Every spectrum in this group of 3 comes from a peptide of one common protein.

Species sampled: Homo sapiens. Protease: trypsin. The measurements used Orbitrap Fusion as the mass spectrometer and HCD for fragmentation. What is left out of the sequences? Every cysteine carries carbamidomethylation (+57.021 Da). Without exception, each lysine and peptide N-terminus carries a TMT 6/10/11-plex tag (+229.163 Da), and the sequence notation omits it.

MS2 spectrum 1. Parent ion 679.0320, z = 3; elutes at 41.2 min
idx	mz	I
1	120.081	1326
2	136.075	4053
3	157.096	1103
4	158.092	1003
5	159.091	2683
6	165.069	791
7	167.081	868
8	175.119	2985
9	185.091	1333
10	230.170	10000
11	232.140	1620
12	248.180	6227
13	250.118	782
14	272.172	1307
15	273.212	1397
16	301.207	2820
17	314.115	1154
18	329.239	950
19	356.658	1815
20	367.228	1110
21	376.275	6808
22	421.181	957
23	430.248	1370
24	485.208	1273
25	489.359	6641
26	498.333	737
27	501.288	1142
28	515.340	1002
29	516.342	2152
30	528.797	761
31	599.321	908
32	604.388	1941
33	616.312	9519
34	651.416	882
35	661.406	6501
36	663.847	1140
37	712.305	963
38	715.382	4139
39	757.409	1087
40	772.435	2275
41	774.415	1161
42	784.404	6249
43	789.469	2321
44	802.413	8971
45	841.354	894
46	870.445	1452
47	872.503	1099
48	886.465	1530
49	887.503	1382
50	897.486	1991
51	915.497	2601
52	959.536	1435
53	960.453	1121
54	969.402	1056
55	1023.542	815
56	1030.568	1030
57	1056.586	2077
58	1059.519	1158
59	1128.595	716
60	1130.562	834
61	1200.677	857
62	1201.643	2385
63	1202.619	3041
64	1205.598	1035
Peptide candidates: {"AEADVSLPSM(ox)QGDLK": "99%"}
Labelled peaks:
230.170,cleaved tag
616.312,b4
802.413,b6
376.275,y1
489.359,y2
661.406,y4
784.404,b6-H2O
715.382,b5
301.207,b1
915.497,b7
789.469,y5
772.435,y5-NH3
1056.586,y8-CH4SO
897.486,b7-H2O
604.388,y3
959.536,y7-CH4SO
273.212,a1
887.503,a7
430.248,b2
185.091,int. PS
774.415,a6
501.288,b3
157.096,int. PS-CO
872.503,y6-CH4SO
167.081,int. PS-H2O
1023.542,y7

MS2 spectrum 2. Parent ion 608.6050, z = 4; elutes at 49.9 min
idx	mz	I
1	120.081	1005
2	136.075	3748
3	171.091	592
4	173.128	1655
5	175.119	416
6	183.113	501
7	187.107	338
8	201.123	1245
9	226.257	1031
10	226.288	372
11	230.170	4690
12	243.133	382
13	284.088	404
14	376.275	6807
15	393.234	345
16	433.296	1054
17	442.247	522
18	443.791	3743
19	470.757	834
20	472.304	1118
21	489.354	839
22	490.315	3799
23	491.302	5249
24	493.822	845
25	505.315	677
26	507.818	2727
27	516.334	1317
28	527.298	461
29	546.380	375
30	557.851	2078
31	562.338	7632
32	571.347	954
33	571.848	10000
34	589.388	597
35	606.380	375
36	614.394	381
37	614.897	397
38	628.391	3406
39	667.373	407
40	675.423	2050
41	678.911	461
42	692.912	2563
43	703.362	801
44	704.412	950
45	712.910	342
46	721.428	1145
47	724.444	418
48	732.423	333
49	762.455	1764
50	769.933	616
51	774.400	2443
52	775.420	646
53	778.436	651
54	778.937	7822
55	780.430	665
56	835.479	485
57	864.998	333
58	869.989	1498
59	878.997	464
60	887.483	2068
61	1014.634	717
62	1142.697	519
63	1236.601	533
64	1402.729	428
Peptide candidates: {"AKLDGAQLEGDLSLADK": "99%"}
Labelled peaks:
571.848,b7²⁺
778.937,b11²⁺
562.338,y3
376.275,y1
491.302,y2
230.170,cleaved tag
443.791,b4²⁺
628.391,b8²⁺
507.818,b6²⁺
692.912,b9²⁺
675.423,y4
762.455,y5
173.128,int. LS-CO
869.989,b13-H2O²⁺
201.123,int. LS
721.428,b10²⁺
472.304,b5²⁺
1014.634,b6
769.933,b11-H2O²⁺
1142.697,b7
183.113,int. LS-H2O
835.479,b12²⁺
878.997,b13²⁺
243.133,int. LE
712.910,b10-NH3²⁺

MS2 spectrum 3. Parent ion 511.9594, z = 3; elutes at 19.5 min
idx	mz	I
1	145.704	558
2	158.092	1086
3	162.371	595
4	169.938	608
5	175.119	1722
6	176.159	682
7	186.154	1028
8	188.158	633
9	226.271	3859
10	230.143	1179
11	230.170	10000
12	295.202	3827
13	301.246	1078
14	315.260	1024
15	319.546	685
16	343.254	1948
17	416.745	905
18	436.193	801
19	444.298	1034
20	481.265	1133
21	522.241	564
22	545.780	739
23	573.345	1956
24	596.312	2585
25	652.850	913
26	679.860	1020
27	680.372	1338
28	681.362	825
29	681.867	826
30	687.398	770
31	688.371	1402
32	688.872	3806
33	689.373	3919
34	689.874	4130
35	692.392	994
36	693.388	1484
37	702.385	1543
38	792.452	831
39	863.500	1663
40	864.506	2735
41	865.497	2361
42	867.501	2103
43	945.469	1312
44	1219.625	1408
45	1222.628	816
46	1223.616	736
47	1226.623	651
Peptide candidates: {"ITEEQDKGR": "99%"}
Labelled peaks:
230.170,cleaved tag
295.202,y3²⁺
596.312,y8²⁺
573.345,b3
343.254,b1
175.119,y1
702.385,b4
680.372,b8²⁺
945.469,b6
481.265,y6²⁺
158.092,y1-NH3
444.298,b2
315.260,a1
416.745,y5²⁺
687.398,y4-NH3
545.780,y7²⁺

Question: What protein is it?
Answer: Protein AHNAK2 (AHNAK2, Q8IVF2).